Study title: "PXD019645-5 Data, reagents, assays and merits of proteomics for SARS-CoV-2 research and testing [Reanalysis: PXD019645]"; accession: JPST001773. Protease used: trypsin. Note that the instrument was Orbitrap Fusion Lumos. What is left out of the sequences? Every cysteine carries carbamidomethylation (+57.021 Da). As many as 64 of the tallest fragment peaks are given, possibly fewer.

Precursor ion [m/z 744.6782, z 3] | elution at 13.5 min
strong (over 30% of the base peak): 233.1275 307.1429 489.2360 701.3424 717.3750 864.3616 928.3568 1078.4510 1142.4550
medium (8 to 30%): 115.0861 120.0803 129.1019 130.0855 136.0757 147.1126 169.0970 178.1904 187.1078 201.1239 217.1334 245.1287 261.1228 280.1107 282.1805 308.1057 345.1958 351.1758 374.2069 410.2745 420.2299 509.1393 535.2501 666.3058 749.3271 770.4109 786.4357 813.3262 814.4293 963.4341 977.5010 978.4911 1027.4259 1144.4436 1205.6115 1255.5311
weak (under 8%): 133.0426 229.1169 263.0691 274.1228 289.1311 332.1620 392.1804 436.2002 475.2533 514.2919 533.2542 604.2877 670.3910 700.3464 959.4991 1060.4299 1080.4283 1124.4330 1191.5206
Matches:
#1 CFKPALPYLDVDM[Oxidation]MDICK (confidence 70%)
#2 CFKPALPYLDVDMM[Oxidation]DICK (confidence 30%)
Peaks accounted for (top candidate):
b(6): 717.3750
b(12)-H2O²⁺: 701.3424
y(7): 928.3568
y(2): 307.1429
PYLD internal: 489.2360
y(9): 1142.4550
y(7)-CH4SO: 864.3616
y(9)-CH4SO: 1078.4510
PY-CO internal: 233.1275
b(7): 814.4293
PY internal: 261.1228
a(2): 280.1107
a(7): 786.4357
b(8): 977.5010
y(4): 535.2501
KPAL internal: 410.2745
PAL internal: 282.1805
y(1): 147.1126
y(8): 1027.4259
b(2): 308.1057
y(3): 420.2299
y(12)-H2O²⁺: 749.3271
DM[Oxidation]MD internal: 509.1393
y(1)-H2O: 129.1019
y(10): 1255.5311
y(6): 813.3262
y(5): 666.3058
b(16)²⁺: 963.4341
b(10): 1205.6115
LPY internal: 374.2069
imm(Y): 136.0757
imm(F): 120.0803
LD-CO internal: 201.1239
y(1)-NH3: 130.0855
PA internal: 169.0970
a(1): 133.0426
b(5): 604.2877
LD internal: 229.1169
YLD internal: 392.1804
y(9)-H2O: 1124.4330
IC internal: 274.1228
DM[Oxidation] internal: 263.0691
y(2)-H2O: 289.1311
b(6)-NH3: 700.3464
b(4): 533.2542
b(3): 436.2002